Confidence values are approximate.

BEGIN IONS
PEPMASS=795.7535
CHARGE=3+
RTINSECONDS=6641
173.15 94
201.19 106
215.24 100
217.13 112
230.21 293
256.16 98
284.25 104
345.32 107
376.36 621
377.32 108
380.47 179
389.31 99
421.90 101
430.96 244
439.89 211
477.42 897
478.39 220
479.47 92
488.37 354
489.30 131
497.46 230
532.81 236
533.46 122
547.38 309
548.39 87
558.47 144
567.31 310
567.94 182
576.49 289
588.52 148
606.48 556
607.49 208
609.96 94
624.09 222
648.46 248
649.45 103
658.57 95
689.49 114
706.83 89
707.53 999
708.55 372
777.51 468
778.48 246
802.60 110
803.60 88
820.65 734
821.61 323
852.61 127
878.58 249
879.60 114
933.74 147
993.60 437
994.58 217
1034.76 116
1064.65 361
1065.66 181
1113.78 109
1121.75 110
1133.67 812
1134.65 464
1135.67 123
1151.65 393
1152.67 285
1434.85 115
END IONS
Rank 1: (+229.16)-DMATETDASLSTLLTETK(+229.16)
ID confidence: high, 99%
Modified residues: a TMT 6/10/11-plex tag on the N-terminus and a TMT 6/10/11-plex tag on K18
Calculated monoisotopic mass: 2384.2398 Da
Precursor error: -0.5 ppm
Share of listed intensity explained: 76%
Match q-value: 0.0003
Protein match: Tudor and KH domain-containing protein (TDRKH, Q9Y2W6)
Residues: 511-528
Species: Homo sapiens
Measured neutral mass: 2384.239 Da
Stretches of unproven order: M2-A3
Labelled peaks: y1 376.36 | y2 477.42 | y3 606.48 | y4 707.53 | y5 820.65 | y6 933.74 | y7 1034.76 | y8 1121.75 | b1 345.32 | b3 547.38 | b4 648.46 | b5 777.51 | b6 878.58 | b7 993.60 | b7++ 497.46 | b8 1064.65 | b9 1151.65 | b9++ 576.49 | y3-H2O 588.52 | y4-H2O 689.49 | y5-H2O 802.60 | b9-H2O 1133.67 | b9-H2O++ 567.31 | b10-H2O++ 624.09 | y1 M+1 377.32 | y2 M+1 478.39 | b3 M+1 548.39 | y3 M+1 607.49 | b4 M+1 649.45 | y4 M+1 708.55 | b5 M+1 778.48 | y5 M+1 821.61 | b6 M+1 879.60 | b7 M+1 994.58 | b8 M+1 1065.66 | b9-H2O M+1 1134.65 | b9 M+1 1152.67

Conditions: This one is from Homo sapiens. Digested with trypsin. Instrument and fragmentation method: Orbitrap Fusion, HCD. The fragment scans are low resolution (about ±0.5 m/z).